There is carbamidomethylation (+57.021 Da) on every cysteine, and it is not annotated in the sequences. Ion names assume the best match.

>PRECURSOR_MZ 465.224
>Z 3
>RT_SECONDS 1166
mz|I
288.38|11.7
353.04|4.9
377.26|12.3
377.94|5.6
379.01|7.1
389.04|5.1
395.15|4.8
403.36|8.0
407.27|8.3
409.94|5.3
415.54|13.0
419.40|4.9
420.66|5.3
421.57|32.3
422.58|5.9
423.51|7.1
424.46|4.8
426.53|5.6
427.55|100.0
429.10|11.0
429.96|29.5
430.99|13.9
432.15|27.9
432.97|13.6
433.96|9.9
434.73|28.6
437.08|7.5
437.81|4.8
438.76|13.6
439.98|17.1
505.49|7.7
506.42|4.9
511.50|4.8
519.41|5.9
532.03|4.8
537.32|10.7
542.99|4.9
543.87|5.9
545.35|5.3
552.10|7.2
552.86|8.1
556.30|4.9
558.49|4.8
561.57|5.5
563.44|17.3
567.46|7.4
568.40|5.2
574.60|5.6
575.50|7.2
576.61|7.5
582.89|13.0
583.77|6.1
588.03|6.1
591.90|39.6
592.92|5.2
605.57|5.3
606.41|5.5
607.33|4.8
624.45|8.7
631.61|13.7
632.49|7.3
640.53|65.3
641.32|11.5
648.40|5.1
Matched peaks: 537.32 (y(4)), 377.26 (y(6)^2), 563.44 (y(9)^2), 591.90 (y(10)^2), 640.53 (y(11)^2), 427.55 (y(11)^3), 429.10 (b(8)^2), 624.45 (b(11)^2)
ID: NPGDKESEDKFK
Confidence in the match: 0.99
Mods: none
Monoisotopic mass: 1392.6521 Da
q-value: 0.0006
Protein: Chaperone protein DnaJ (dnaJ, Q88DU3)
Precursor neutral mass: 1392.650 Da

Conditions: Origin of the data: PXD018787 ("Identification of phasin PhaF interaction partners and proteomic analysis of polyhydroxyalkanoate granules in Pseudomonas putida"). Taxon: Pseudomonas putida KT2440. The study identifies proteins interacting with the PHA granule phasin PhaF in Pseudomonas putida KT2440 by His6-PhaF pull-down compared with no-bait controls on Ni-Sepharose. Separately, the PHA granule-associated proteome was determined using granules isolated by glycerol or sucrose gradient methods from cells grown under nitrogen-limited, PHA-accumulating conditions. Experimental condition: strain: KT2440; material: PHA granules; medium: M63 nitrogen-limited minimal medium with 15 mM sodium octanoate; time: 24 hours; extract: sucrose gradient granule isolation. Peptides were produced with trypsin as the protease. MS2 spectra: CID, acquired on LTQ Orbitrap Velos. The fragment scans are low resolution (about ±0.5 m/z).